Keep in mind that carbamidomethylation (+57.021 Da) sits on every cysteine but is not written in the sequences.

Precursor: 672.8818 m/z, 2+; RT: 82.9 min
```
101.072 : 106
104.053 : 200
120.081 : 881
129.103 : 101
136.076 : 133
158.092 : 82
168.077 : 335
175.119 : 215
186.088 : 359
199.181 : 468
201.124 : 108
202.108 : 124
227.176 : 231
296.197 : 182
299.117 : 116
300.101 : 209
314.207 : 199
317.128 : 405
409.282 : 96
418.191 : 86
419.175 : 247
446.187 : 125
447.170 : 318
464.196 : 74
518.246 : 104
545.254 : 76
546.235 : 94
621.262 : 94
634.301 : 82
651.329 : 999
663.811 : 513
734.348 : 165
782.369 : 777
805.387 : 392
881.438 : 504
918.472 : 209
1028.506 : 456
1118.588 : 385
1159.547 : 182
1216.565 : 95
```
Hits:
- LISLIAIEEGMR (0.99)
Molecular formula: C59H105N15O18S | Monoisotopic mass: 1343.7483 Da | Error: +0.6 ppm | Share of listed intensity explained: 28% | Bonds covered: 7 of 11 | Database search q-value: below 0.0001 | From protein: Elongation factor Tu, chloroplastic (tufA, D1J725)
Explained peaks: [(175.119, "y1"), (621.262, "y5"), (734.348, "y6"), (805.387, "y7"), (918.472, "y8"), (1118.588, "y10"), (227.176, "b2"), (314.207, "b3"), (158.092, "y1-NH3"), (296.197, "b3-H2O"), (409.282, "b4-H2O"), (199.181, "a2"), (104.053, "Imm-M")]
Another precursor seems to contribute: QGMFVMPFMTR, charge 2, m/z 672.82; its peaks: b2 186.088, b3 317.128, b4 464.196, y5 651.329, y6 782.369, y7 881.438, y8 1028.506, y9 1159.547, y10 1216.565

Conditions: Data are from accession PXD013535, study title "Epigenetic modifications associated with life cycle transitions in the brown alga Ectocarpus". Origin (species): Ectocarpus siliculosus. Experimental condition: strain: Ec32; material: histones from isolated nuclei; extract: acid-extracted histones, SDS-PAGE gel band, protease digest. Protein digestion was performed with trypsin. Fragmentation: HCD; instrument: Q Exactive HF-X.